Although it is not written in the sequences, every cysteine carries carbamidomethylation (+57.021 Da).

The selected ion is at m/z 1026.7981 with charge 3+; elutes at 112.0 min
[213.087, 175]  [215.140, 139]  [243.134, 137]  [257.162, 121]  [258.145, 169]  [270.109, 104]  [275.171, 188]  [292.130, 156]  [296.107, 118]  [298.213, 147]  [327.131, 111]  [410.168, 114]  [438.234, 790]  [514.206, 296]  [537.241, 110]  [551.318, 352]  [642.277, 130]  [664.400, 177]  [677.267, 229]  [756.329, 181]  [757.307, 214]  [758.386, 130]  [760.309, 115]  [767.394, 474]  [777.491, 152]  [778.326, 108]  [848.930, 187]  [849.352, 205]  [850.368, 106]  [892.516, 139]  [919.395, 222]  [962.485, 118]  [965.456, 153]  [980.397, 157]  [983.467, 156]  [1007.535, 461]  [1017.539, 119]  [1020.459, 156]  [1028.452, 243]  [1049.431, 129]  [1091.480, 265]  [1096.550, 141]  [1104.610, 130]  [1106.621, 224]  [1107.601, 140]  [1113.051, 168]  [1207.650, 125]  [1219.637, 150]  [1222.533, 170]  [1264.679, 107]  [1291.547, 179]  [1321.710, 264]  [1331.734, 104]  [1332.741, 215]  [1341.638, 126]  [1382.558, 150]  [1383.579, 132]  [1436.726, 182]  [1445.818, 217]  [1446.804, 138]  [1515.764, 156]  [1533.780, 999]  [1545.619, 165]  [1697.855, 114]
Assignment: LEPGCAQYTAMCYPDGGTVDDLLIYQK
Conf.: secure
PTMs: only the fixed ones | Chemical formula: C134H204N32O45S3 | Calculated mass: 3077.3820 Da | Mass error: -3.1 ppm | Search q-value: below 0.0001 | Organism: Bacillus atrophaeus | Neutral mass: 3077.372 Da
Annotation:
- 213.09: int PD
- 215.14: a2
- 243.13: b2
- 257.16: y2-H2O
- 258.15: y2-NH3
- 270.11: int PDG
- 275.17: y2
- 292.13: int QY
- 327.13: int PDGG
- 438.23: y3
- 514.21: int PGCAQ
- 551.32: y4
- 664.40: y5
- 677.27: int PGCAQY
- 756.33: b7
- 758.39: y14-H2O²⁺
- 767.39: y14²⁺
- 777.49: y6
- 848.93: y15²⁺
- 892.52: y7
- 919.40: b8
- 1007.54: y8
- 1020.46: b9
- 1091.48: b10
- 1106.62: y9
- 1207.65: y10
- 1222.53: b11
- 1264.68: y11
- 1321.71: y12
- 1382.56: b12
- 1436.73: y13
- 1515.76: y14-H2O
- 1533.78: y14
- 1545.62: b13

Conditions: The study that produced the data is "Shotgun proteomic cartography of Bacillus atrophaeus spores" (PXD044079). Sample source (organism): Bacillus atrophaeus ATCC 9372. Experimental condition: strain: ATCC 9372; material: spores; extract: SDS-PAGE single band, trypsin digest. enzyme=trypsin. Acquired on Q Exactive HF.